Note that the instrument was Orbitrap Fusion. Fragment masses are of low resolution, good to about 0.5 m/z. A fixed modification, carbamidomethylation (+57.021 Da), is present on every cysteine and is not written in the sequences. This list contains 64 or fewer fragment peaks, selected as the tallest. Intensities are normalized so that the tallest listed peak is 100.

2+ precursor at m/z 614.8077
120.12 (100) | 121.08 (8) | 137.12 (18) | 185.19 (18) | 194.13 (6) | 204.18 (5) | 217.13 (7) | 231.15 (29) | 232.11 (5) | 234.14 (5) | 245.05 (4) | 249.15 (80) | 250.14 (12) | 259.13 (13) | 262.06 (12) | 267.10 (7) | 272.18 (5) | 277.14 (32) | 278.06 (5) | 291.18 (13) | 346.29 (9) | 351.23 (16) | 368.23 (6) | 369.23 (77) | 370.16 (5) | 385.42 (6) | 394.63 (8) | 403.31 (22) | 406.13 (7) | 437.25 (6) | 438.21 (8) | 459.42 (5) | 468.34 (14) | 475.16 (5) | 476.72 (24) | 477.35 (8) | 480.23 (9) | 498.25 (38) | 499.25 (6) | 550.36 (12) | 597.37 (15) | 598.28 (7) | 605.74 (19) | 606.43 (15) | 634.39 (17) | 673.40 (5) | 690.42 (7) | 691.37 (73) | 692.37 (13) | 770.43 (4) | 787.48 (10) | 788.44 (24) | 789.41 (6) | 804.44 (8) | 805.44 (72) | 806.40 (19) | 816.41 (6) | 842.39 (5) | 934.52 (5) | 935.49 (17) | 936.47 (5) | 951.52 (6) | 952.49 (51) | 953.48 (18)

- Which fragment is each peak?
  * 120.12 = imm(F)
* 185.19 = y(1)
* 249.15 = a(2)
* 259.13 = b(2)-H2O
* 272.18 = y(2)
* 277.14 = b(2)
* 346.29 = y(6)^2+
* 351.23 = y(3)-H2O
* 369.23 = y(3)
* 370.16 = y(3) M+1
* 403.31 = y(7)^2+
* 406.13 = b(3)-H2O
* 476.72 = y(8)^2+
* 480.23 = y(4)-H2O
* 498.25 = y(4)
* 499.25 = y(4) M+1
* 550.36 = y(9)^2+
* 605.74 = precursor-H2O^2+
* 634.39 = y(5)
* 673.40 = y(6)-H2O
* 691.37 = y(6)
* 692.37 = y(6) M+1
* 787.48 = y(7)-H2O
* 788.44 = y(7)-NH3
* 789.41 = y(7)-NH3 M+1
* 805.44 = y(7)
* 806.40 = y(7) M+1
* 842.39 = b(7)-H2O
* 934.52 = y(8)-H2O
* 935.49 = y(8)-NH3
* 936.47 = y(8)-NH3 M+1
* 952.49 = y(8)
* 953.48 = y(8) M+1

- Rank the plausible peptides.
  EFFNGK[+8.0142]EPSR[+10.0083]
P(correct): 99%

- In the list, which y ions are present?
  y1, y2, y3, y4, y5, y6, y7, y8 and y9.